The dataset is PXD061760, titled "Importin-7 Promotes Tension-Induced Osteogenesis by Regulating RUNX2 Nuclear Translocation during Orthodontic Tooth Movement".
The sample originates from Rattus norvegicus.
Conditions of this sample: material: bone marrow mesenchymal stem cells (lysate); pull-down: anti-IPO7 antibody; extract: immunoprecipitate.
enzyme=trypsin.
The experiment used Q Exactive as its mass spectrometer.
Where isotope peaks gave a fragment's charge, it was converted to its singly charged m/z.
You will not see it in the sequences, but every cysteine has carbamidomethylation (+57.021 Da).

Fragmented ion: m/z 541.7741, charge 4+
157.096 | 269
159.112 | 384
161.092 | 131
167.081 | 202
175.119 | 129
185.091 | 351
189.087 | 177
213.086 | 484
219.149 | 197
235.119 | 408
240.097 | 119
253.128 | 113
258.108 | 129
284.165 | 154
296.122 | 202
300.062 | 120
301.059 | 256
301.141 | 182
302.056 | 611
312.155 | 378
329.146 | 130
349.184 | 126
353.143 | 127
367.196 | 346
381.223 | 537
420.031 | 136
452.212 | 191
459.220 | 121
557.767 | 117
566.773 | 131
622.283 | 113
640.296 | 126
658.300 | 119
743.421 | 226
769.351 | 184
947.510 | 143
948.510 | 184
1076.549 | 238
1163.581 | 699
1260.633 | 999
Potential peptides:
  STSAPDVFVPSEGFSFKPHK, 0.90
Mods: none | Elemental formula: C100H146N24O30 | Monoisotopic mass: 2163.0637 Da | Precursor mass error: +1.7 ppm | Explained intensity: 42% | Species: Rattus norvegicus | Neutral mass: 2163.067 Da | Residues the ladder does not order: S1-T2, S3-V7, F8-V9, G13-F14, S15-K17, P18-K20
Identified fragments: 381.223 [y3 +PHK], 743.421 [y6 +SFK], 947.510 [y8 +GF], 1076.549 [y9 +E], 1163.581 [y10 +S], 1260.633 [y11 +P], 189.087 [b2 +ST], 658.300 [b7], 258.108 [b3-18], 329.146 [b4-18], 640.296 [b7-18], 161.092 [a2], 312.155 [internal PDV], 459.220 [internal PDVF]